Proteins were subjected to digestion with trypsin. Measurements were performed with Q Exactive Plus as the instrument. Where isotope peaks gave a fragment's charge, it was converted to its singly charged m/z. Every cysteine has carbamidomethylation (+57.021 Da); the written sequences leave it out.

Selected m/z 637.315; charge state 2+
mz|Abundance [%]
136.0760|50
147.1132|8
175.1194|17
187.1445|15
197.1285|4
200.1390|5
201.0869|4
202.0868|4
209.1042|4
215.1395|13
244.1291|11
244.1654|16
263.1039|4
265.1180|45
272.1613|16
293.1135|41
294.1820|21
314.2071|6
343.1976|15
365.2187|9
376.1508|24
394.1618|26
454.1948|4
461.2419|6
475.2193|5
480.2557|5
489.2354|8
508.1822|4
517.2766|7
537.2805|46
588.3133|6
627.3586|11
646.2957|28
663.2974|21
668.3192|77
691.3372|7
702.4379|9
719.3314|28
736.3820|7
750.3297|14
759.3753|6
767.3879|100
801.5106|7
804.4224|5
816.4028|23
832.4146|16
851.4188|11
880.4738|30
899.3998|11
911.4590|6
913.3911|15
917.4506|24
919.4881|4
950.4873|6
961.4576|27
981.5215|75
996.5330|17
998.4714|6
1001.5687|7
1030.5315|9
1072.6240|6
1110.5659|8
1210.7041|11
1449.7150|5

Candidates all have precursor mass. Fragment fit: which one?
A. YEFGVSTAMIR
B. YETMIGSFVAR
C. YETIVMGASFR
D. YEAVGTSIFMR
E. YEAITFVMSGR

Candidate C, YETIVMGASFR.

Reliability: 99%
Peaks accounted for: 175.1194 y1, 480.2557 y4, 537.2805 y5, 668.3192 y6, 767.3879 y7, 880.4738 y8, 981.5215 y9, 1110.5659 y10, 293.1135 b2, 394.1618 b3, 376.1508 b3-H2O, 489.2354 b4-H2O, 265.1180 a2, 187.1445 int TI-CO, 197.1285 int TI-H2O, 215.1395 int TI, 314.2071 int TIV, 136.0760 immonium Y